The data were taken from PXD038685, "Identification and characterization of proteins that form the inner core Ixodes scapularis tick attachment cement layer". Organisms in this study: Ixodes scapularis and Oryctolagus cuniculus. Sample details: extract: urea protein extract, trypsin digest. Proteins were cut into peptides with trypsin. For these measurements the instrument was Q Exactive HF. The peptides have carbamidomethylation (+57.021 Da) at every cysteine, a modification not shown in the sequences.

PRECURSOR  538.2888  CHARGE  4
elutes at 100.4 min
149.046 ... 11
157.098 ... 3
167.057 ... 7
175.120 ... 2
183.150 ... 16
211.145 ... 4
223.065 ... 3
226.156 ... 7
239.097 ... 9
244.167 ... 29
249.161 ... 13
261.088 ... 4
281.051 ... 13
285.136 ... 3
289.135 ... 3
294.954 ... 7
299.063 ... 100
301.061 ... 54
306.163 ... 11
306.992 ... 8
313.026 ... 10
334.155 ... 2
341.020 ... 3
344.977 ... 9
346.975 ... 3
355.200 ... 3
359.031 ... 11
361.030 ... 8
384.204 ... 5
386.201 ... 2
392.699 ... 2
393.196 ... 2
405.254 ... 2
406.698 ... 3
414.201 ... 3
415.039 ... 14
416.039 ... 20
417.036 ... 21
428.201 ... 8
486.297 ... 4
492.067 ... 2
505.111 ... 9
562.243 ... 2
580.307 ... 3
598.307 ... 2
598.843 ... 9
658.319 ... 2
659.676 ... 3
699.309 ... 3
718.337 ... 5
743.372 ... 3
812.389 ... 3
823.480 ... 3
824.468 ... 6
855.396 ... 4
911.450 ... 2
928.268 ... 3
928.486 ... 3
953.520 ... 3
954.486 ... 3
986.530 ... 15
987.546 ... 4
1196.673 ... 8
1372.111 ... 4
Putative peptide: [Carbamyl]-IYNHFHVPIYSHLLEPK, 80%; else other, 20%
Observed mass: 2149.126 Da
Assignments: y2 = 244.167 | y4 = 486.297 | y7 = 823.480 | y8 = 986.530 | y10 = 1196.673 | y10^2 = 598.843 | b1 = 157.098 | b5 = 718.337 | b6 = 855.396 | b6^2 = 428.201 | y2-18 = 226.156 | y3-18 = 355.200